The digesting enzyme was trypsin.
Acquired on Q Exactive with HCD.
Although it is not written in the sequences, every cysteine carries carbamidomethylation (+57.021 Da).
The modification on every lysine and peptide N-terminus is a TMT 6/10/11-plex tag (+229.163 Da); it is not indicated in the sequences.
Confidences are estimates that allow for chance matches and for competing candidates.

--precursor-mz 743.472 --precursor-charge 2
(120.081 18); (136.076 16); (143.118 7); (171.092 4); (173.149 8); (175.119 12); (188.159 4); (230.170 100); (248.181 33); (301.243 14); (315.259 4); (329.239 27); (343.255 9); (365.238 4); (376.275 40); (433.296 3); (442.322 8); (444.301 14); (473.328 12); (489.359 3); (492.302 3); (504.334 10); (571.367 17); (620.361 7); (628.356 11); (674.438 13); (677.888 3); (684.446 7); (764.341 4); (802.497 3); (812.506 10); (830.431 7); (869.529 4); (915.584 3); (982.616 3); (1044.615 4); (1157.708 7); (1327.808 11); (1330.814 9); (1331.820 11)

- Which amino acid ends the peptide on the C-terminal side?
  That is lysine (K).

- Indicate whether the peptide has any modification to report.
  None to report.

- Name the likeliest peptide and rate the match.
  VLELQGLQK
Certainty: almost certain

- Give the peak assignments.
  376.275: y1 | 504.334: y2 | 674.438: y4 | 802.497: y5 | 915.584: y6 | 1044.615: y7 | 1157.708: y8 | 329.239: b1 | 442.322: b2 | 571.367: b3 | 684.446: b4 | 812.506: b5 | 869.529: b6 | 982.616: b7 | 301.243: a1 | 230.170: cleaved tag